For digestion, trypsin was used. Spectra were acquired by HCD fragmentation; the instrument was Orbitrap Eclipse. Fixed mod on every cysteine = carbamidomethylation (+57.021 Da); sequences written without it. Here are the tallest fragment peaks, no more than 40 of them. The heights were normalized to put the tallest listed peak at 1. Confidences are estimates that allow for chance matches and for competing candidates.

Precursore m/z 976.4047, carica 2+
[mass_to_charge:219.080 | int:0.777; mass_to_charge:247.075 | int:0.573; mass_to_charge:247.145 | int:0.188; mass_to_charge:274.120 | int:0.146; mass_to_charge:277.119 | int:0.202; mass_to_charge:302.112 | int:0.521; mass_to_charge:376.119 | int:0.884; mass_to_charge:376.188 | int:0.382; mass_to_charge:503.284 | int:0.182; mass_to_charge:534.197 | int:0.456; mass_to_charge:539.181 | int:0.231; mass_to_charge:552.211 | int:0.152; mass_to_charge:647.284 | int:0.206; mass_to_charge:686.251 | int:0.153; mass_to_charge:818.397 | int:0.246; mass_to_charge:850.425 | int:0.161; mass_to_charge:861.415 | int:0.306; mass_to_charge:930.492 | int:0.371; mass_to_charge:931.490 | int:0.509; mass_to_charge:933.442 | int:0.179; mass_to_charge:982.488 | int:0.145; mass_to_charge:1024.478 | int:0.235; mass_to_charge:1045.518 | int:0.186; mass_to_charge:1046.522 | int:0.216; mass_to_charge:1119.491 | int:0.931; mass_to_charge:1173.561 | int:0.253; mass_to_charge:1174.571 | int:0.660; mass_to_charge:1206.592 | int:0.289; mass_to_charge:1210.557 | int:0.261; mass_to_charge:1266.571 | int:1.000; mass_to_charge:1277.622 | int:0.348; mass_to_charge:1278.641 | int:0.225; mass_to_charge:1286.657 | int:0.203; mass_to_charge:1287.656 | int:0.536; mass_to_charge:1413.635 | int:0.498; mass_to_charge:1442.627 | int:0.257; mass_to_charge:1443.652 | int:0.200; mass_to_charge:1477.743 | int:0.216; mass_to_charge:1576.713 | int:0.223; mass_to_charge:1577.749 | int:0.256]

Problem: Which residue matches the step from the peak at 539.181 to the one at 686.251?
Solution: The residue mass of phenylalanine (F) is 147.068, which matches the gap of 147.070.

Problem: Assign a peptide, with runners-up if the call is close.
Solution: DMEYFFGEDWEEQVK
Assignment confidence: 0.99
Next best: nothing close

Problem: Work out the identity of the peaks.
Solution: a_2 (219.08), b_2 (247.08), b_3 (376.12), y_4 (503.28), b_4 (539.18), b_5 (686.25), y_6 (818.40), y_7 (933.44), y_9 (1119.49), y_10 (1266.57), y_11 (1413.64), y_12 (1576.71)
Probably mixed in: DWYSILGADPSANVSDLK, 2+, precursor 975.98. Ions: b_2 (302.11), b_4 (552.21), y_9 (930.49), y_10 (1045.52), y_13 (1286.66)